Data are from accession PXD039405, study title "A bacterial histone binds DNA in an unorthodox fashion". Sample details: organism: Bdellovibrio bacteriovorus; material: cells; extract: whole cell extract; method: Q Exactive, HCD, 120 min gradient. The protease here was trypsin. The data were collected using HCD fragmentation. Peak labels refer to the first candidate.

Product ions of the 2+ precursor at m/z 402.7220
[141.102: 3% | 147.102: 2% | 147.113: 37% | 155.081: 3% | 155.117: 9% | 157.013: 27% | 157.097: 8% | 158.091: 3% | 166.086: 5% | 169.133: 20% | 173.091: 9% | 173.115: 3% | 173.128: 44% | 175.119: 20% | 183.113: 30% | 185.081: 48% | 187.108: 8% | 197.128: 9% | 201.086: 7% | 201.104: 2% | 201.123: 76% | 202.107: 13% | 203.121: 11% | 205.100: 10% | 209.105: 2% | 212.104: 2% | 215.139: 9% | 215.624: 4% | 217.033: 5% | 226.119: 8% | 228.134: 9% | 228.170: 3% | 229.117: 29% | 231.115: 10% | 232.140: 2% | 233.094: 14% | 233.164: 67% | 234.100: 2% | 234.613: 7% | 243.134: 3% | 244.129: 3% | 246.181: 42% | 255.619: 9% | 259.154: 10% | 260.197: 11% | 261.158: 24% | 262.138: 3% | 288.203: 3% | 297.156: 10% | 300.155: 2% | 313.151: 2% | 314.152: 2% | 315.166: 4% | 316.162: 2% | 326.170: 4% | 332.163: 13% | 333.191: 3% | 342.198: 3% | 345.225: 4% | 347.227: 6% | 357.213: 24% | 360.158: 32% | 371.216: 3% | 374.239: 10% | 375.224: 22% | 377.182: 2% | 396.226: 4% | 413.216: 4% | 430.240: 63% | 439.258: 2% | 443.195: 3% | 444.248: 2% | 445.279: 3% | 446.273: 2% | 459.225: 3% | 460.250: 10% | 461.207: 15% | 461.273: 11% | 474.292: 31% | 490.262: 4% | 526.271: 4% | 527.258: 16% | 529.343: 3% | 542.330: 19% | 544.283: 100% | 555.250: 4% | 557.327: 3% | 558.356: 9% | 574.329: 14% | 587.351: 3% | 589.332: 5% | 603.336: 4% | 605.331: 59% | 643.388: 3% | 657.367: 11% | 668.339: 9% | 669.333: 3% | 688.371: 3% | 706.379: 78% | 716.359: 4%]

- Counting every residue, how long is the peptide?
  A total of 7 residues.

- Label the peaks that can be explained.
  175.12 [y1], 232.14 [y2], 333.19 [y3], 430.24 [y4], 215.62 [y4²⁺], 544.28 [y5], 657.37 [y6], 261.16 [b2], 158.09 [y1-NH3], 316.16 [y3-NH3], 413.22 [y4-NH3], 526.27 [y5-H2O], 527.26 [y5-NH3], 233.16 [a2], 313.15 [internal NPT]

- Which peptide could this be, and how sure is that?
  1. FINPTGR [99%]

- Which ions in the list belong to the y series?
  y1, y2, y3, y4, y5 and y6.

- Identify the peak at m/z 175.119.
  m/z 175.119 represents y1, namely the last residue (R), charge 1+.

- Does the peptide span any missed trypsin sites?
  Count: 0.

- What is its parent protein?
  S-adenosylmethionine synthase (metK, P0A819, Escherichia coli), residues 224 to 230 (shared; other genes: 1).